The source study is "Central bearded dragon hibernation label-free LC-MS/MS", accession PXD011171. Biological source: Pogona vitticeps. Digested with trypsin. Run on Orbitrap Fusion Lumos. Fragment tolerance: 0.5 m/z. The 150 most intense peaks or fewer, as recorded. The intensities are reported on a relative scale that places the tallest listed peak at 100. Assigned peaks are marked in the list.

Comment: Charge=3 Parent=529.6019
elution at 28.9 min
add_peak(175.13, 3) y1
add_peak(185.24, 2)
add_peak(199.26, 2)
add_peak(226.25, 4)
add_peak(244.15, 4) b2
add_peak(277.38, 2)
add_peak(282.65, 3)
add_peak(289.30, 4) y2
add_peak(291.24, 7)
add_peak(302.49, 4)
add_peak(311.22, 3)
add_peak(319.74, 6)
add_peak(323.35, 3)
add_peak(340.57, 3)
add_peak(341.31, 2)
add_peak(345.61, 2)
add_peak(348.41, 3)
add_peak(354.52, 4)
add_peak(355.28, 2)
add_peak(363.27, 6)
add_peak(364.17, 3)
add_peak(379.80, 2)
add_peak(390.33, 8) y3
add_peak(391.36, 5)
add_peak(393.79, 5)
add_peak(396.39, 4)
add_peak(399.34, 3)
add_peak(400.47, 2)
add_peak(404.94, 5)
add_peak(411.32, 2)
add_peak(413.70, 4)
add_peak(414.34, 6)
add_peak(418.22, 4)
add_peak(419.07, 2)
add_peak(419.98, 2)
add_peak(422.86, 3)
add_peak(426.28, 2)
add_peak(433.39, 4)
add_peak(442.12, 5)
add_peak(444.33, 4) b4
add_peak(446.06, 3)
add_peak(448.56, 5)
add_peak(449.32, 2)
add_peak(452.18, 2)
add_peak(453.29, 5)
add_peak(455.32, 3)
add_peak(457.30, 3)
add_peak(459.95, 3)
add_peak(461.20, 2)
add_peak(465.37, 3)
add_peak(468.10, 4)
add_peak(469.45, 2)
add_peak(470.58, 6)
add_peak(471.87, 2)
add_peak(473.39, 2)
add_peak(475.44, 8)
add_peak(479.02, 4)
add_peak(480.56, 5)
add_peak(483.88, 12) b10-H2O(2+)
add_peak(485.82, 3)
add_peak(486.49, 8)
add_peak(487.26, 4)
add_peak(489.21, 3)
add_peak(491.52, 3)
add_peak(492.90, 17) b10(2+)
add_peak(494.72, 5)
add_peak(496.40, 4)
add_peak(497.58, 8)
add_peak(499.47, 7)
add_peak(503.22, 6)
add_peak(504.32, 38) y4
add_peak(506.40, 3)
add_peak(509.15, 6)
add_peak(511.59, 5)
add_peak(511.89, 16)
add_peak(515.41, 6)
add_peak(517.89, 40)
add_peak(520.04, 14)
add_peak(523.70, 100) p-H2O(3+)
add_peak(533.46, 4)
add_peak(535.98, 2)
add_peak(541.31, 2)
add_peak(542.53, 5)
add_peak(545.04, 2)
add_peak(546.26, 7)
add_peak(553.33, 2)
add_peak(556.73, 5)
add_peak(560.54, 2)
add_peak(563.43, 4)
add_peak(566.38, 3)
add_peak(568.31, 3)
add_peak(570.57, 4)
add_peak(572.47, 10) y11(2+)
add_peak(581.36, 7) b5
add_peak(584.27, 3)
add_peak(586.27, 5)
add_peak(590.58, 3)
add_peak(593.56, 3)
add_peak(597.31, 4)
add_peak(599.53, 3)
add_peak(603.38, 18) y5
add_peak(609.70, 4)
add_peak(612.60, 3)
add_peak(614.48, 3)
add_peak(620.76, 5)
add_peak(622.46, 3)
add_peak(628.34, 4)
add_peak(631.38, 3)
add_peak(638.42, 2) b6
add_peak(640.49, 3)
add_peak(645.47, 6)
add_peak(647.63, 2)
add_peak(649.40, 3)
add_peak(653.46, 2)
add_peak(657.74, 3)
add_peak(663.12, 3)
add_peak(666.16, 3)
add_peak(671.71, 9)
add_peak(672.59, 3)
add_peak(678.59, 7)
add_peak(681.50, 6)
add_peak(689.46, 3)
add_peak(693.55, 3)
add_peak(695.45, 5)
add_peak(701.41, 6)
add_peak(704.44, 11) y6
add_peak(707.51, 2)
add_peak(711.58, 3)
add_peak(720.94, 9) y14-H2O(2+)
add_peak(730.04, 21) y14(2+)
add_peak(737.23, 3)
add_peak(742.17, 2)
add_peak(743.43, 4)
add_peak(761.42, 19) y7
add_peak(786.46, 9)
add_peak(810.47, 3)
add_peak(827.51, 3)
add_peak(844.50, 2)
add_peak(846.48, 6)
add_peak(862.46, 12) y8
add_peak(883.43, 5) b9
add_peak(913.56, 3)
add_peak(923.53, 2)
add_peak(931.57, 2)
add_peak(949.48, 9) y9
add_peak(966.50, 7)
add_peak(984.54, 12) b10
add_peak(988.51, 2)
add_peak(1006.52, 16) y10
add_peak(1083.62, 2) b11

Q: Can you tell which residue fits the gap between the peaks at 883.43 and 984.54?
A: It works out to 101.11, which fits threonine (T) (residue mass 101.05).

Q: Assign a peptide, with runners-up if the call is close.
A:
#1 KDSLHGSTGTVNTNR, very strong

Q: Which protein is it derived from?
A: Tensin-1 isoform X1 (TNS1, A0A6J0UJ78), residues 506 to 520.

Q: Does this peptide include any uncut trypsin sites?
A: Yes; the enzyme missed 1, after K1.

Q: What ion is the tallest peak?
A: The peak at m/z 523.70 belongs to p-H2O(3+), i.e. the whole peptide after loss of water.